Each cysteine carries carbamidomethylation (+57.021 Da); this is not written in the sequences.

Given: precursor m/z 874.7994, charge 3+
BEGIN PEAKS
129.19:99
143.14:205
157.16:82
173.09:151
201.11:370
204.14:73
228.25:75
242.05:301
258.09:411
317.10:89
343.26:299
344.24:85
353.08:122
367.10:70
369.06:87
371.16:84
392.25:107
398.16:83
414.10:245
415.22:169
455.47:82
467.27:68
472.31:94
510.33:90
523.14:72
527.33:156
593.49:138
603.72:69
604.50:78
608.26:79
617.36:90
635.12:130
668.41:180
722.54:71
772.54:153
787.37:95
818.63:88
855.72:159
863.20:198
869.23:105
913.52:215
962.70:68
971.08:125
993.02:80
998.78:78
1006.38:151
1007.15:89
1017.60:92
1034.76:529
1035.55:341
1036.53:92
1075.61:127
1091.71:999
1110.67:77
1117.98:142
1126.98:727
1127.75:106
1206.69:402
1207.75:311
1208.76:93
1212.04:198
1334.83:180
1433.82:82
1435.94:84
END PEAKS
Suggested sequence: AEGLALGADDYIVKPFVFDELLAR
Confidence: 0.99
Chemical formula: C122H188N28O36 | Calculated mass: 2621.3741 Da | Error: +0.9 ppm | Intensity explained: 45% | Bonds covered: 11 of 23 | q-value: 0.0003 | Source protein: Response regulator (mxbM, Q49121) | Taxon: Methylorubrum extorquens | Neutral mass: 2621.376 Da | Residues the ladder does not order: A1-E2, A5-L6, A8-D10, Y11-I12, P15-F16, V17-E20, L21-R24
Matched peaks: y20²⁺ 1126.98, y18²⁺ 1034.76, b3 258.09, y10 1206.69, b2 201.11, y10 M+1 1207.75, a4 343.26, b10 913.52, y22²⁺ 1212.04, y11 1334.83, y14²⁺ 855.72, a6 527.33, y17²⁺ 1006.38, a2 173.09, b4-H2O 353.08, y4 472.31, b4 371.16, y1-H2O 157.16, y12 1433.82, y2-H2O 228.25, y8 962.70

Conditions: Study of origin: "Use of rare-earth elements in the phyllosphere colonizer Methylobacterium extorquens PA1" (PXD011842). Sample origin: Methylorubrum extorquens PA1. The protease here was trypsin. Spectra were acquired by HCD fragmentation; the instrument was Orbitrap Fusion. Fragment m/z values are accurate only to about 0.5.